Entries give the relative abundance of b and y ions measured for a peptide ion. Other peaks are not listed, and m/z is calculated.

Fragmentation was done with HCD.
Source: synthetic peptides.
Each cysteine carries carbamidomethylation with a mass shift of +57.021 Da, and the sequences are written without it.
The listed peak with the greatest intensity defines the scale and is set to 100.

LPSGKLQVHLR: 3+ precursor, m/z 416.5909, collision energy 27
175.119 15 y1
211.144 6 b2
213.135 4 y3^2
288.203 7 y2
326.698 2 y5^2
425.262 13 y3
447.288 6 y7^2
475.798 15 y8^2
519.314 100 y9^2
524.330 9 y4
567.841 99 y10^2
652.389 17 y5
765.473 23 y6
950.589 3 y8
1037.621 4 y9

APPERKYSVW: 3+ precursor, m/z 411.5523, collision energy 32
169.097 34 b2
205.097 100 y1
304.166 12 y2
421.730 30 b7^2
484.253 3 y7^2
514.780 3 b9^2
532.780 94 y8^2
581.306 40 y9^2
679.389 3 b6
838.457 8 y6
842.452 23 b7
967.500 9 y7
1064.552 28 y8

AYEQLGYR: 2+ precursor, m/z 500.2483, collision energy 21
175.119 8 y1
235.108 66 b2
254.648 1 y4^2
318.677 1 y5^2
338.182 8 y2
364.150 16 b3
383.198 17 y6^2
395.204 61 y3
464.730 25 y7^2
492.209 12 b4
508.288 35 y4
605.293 13 b5
636.346 46 y5
662.314 2 b6
765.389 100 y6
825.378 2 b7
928.452 3 y7